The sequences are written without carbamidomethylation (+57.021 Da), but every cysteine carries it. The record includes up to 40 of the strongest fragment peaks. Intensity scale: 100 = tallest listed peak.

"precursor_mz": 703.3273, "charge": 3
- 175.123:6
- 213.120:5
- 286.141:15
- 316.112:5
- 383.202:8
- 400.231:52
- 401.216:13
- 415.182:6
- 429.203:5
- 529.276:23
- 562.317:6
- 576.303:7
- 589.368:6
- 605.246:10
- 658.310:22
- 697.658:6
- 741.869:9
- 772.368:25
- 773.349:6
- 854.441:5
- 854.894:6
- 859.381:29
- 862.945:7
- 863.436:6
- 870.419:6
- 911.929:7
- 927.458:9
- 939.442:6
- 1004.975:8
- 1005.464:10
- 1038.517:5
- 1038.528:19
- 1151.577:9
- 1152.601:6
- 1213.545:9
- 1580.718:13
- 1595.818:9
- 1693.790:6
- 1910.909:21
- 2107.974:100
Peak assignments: 2107.974 parent, 400.231 y3, 859.381 y7, 772.368 y6, 529.276 y4, 658.310 y5, 1910.909 y17-H3PO4, 286.141 b3, 1580.718 y13, 1213.545 y11-H3PO4, 1595.818 y14-H3PO4, 741.869 y13-H3PO4^2, 927.458 y16-H3PO4^2, 383.202 y3-NH3, 862.945 y15-H3PO4^2, 911.929 y15^2, 576.303 b11-H3PO4^2, 697.658 parent-NH3^3, 1693.790 y14, 415.182 b4, 1038.517 b10-H3PO4, 316.112 int. GEE
Proposed peptides:
- VGEEILRGDS[Phospho]ISNEEPQR - almost certain
Formula: C83H139N26O36P
Theoretical neutral mass: 2106.9583 Da
Intensity explained: 74%
Backbone bonds with an ion: 8 of 17
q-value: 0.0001
Residues the ladder does not order: V1-E3, L6-I11, P16-R18

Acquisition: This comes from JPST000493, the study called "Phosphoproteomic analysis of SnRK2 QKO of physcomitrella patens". Experimental condition: organism: Physcomitrella patens. Proteins were proteolysed with trypsin. Recorded on TripleTOF 5600.